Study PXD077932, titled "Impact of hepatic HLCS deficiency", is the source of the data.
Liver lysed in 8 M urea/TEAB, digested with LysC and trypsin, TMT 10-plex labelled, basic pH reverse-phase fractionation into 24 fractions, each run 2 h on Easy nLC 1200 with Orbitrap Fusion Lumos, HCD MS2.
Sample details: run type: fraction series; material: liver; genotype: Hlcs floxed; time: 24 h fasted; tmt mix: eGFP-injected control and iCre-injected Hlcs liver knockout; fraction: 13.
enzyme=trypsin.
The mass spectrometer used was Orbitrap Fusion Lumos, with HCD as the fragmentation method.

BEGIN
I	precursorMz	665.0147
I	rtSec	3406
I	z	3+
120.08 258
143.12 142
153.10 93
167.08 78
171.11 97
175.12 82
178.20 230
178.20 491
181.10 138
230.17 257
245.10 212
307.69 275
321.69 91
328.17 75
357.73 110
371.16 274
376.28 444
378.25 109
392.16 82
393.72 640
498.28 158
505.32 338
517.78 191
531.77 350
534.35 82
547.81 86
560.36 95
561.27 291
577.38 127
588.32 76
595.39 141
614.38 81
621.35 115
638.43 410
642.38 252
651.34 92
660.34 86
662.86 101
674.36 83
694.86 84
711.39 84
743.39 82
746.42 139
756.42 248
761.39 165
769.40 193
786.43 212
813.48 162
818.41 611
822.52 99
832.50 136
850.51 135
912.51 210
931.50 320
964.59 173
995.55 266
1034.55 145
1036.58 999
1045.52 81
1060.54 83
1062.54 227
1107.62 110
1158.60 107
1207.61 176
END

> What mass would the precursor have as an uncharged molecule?
1992.022 Da, from (m/z − 1.00728) × 3.

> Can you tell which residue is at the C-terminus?
R, that is, arginine.

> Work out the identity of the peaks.
120.08	F immonium
175.12	y1
230.17	tag ion
307.69	b3(2+)
393.72	b5(2+)
531.77	b7(2+)
561.27	y5
588.32	b8(2+)
614.38	b3
651.34	b10-18(2+)
660.34	b10(2+)
674.36	y6
761.39	y7
769.40	b5-17
786.43	b5
818.41	y8
931.50	y9
1034.55	a7
1045.52	b7-17
1060.54	y10
1062.54	b7
1158.60	b8-17
1207.61	y11

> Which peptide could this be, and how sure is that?
(tmt)-RLDGDFELGSISNQGR
How sure: near certain